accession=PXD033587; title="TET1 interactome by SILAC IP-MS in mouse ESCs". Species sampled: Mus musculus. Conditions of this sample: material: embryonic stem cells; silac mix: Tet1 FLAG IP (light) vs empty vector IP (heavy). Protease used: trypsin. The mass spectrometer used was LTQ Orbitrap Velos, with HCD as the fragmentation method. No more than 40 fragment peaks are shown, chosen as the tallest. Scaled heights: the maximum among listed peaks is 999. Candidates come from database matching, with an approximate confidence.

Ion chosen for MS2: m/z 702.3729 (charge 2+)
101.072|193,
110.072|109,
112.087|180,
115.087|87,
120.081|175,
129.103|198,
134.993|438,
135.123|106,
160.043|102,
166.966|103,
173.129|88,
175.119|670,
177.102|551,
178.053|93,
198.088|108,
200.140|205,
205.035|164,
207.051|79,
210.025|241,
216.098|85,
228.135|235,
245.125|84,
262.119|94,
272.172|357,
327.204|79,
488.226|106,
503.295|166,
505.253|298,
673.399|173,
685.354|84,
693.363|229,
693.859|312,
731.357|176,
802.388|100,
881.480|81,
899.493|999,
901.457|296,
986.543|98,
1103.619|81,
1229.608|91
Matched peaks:
175.119  y1+ +R
503.295  y4+ +IQS
673.399  y6+ +AV
899.493  y8+ +PE
262.119  b2+ +[Carbamidomethyl]-FG
505.253  b4+ +SR
731.357  b6+ +PE
802.388  b7+ +A
901.457  b8+ +V
245.125  y2-NH3+
881.480  y8-H2O+
488.226  b4-NH3+
177.102  a1+
693.363  prec-H2O++
693.859  prec-NH3++
198.088  internal-QS-H2O
216.098  internal-QS
101.072  imm. Q
112.087  imm. R-NH3
120.081  imm. F
Sequence: [Carbamidomethyl]-FGSRPEAVIQSR
Probability correct: 70%
Next best: none in contention
Measured neutral mass: 1402.731 Da